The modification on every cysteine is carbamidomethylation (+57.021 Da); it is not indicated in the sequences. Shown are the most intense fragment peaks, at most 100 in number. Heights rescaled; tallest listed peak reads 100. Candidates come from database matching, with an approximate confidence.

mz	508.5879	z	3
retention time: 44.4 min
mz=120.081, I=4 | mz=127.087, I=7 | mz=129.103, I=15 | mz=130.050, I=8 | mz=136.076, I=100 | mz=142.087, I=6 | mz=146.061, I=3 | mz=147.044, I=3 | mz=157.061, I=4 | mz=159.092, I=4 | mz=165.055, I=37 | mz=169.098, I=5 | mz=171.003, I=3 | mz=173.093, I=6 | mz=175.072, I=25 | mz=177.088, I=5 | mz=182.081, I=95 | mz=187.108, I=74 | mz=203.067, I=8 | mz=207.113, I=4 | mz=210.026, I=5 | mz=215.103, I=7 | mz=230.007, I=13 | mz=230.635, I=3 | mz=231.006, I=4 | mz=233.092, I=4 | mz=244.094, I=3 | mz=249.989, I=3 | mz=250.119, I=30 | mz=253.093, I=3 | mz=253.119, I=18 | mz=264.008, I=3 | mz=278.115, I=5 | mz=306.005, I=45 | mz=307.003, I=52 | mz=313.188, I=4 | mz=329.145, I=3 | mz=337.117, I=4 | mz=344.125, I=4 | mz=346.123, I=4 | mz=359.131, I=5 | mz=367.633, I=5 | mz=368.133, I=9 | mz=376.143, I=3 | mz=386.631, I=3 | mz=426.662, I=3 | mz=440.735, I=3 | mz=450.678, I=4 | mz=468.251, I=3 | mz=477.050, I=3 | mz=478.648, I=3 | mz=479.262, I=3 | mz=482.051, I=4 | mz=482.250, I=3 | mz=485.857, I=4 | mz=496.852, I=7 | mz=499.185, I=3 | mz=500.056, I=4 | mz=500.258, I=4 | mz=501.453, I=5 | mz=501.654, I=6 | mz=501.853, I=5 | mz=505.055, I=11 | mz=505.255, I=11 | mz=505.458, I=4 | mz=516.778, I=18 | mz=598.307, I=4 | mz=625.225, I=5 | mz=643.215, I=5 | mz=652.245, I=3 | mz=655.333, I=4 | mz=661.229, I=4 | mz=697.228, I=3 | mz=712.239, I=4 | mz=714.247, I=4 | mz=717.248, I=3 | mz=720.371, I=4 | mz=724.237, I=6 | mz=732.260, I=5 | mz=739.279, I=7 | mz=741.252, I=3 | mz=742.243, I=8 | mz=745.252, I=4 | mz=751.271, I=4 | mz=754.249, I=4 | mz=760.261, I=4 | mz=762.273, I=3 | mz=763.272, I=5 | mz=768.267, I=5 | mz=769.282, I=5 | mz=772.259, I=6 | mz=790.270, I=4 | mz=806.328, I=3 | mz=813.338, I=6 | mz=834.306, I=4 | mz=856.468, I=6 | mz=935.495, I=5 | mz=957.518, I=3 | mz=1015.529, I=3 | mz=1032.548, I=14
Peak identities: 177.088 = y2, 720.371 = y6, 935.495 = y8, 468.251 = y8²⁺, 1032.548 = y9, 516.778 = y9²⁺, 598.307 = y10²⁺, 655.333 = y11²⁺, 215.103 = b2, 329.145 = b3, 1015.529 = b9-H2O, 187.108 = a2, 313.188 = int. PSK, 136.076 = imm(Y), 159.092 = imm(W)
Peptide candidates:
1. DVNYPSKTKWQTG 99%
Calculated mass: 1522.7416 Da
From protein: Titin isoform X1 (LOC113495447, A0A7E5VNR1)
Species: Trichoplusia ni
Measured neutral mass: 1522.742 Da
Order not shown by the fragments: D1-V2, S6-K7, T8-Q11, T12-G13

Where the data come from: In terms of species, the sample is from Trichoplusia ni. Proteolytic enzyme: Asp-N. Spectra from Orbitrap Exploris 480, fragmentation method HCD.